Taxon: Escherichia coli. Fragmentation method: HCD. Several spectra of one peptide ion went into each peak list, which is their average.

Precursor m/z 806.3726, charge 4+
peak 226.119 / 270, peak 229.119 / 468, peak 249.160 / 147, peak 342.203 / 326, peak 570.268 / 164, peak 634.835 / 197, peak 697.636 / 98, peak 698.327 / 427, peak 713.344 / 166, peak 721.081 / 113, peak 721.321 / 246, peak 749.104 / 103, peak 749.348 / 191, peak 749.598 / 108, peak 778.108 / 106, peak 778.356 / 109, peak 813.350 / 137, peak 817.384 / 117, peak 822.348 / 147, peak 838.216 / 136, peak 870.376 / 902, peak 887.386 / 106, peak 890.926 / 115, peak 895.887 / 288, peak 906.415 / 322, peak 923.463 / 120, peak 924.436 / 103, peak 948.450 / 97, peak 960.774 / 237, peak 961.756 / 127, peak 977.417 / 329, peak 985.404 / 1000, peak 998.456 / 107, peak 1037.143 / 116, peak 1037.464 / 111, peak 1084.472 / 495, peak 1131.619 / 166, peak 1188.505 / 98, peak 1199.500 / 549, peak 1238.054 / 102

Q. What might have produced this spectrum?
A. LDLYGK(+58.01)VDGLHYFSDNKDVDGDQTYMR - 0.99

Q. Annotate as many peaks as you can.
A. 229.119: b2 | 342.203: b3 | 570.268: y4 | 697.636: y17+++ | 698.327: y5 | 721.081: y24++++ | 721.321: y12++ | 749.348: y25++++ | 749.598: y25++++ 13C | 778.108: y26++++ | 778.356: y26++++ 13C | 813.350: y6 | 822.348: y14++ | 870.376: y7 | 887.386: y15-NH3++ | 895.887: y15++ | 948.450: b16++ | 977.417: y16++ | 985.404: y8 | 1037.143: y26+++ | 1037.464: y26+++ 13C | 1084.472: y9 | 1188.505: y20++ | 1199.500: y10 | 1238.054: y21++